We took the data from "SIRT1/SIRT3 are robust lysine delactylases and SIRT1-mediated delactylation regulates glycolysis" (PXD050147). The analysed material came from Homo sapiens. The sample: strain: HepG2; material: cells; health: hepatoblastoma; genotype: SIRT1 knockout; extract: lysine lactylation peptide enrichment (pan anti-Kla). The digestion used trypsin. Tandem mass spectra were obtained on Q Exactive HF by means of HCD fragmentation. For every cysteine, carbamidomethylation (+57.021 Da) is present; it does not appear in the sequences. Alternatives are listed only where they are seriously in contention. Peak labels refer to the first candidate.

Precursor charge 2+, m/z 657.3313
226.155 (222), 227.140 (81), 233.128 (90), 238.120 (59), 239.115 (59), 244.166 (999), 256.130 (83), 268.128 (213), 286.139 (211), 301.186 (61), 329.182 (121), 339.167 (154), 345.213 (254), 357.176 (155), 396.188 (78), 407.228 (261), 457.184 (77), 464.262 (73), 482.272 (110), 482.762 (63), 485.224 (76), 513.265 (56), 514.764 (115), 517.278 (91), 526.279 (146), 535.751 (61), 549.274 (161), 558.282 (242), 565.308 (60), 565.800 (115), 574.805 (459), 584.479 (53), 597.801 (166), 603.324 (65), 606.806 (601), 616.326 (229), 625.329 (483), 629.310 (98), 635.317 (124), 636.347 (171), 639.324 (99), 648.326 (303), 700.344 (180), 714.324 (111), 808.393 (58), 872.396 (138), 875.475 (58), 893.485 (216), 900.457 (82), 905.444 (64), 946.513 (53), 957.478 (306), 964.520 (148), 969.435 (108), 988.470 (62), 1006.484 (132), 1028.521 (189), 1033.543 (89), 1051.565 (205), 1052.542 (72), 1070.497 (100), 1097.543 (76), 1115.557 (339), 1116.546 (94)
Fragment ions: 226.155 y2-18, 227.140 y2-17, 238.120 internal-PSA-18, 239.115 internal-HT, 244.166 y2, 256.130 internal-PSA, 268.128 b3-18, 286.139 b3, 329.182 a4, 339.167 b4-18, 345.213 y3, 357.176 b4, 396.188 b5-18, 457.184 internal-AM[+15.9949]HT, 464.262 y4-18, 482.272 y4, 482.762 y9-64(2+), 485.224 b9(2+), 513.265 internal-PSAGK[+72.0211], 514.764 y9(2+), 526.279 y10-64(2+), 535.751 b10(2+), 549.274 y10-18(2+), 558.282 y10(2+), 565.308 y5-64, 574.805 y11-64(2+), 597.801 y11-18(2+), 606.806 y11(2+), 625.329 parent-64(2+), 629.310 y5, 636.347 y6-64, 648.326 parent-18(2+), 700.344 y6, 893.485 y8-64, 900.457 y7, 905.444 b9-64, 957.478 y8, 964.520 y9-64, 969.435 b9, 1028.521 y9, 1070.497 b10, 1097.543 y10-18, 1115.557 y10
Proposed peptides: {"TPSAGK[+72.0211]AM[+15.9949]HTPK": "90%"}
Mods: lactylation on K6 and oxidation on M8 | Chemical formula: C55H92N16O19S | Precursor mass error: +2.7 ppm | Matched intensity: 78% | Backbone bonds with an ion: 10 of 11 | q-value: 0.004 | From protein: Proliferation marker protein Ki-67 (MKI67, P46013) | Species: Homo sapiens | Measured neutral mass: 1312.648 Da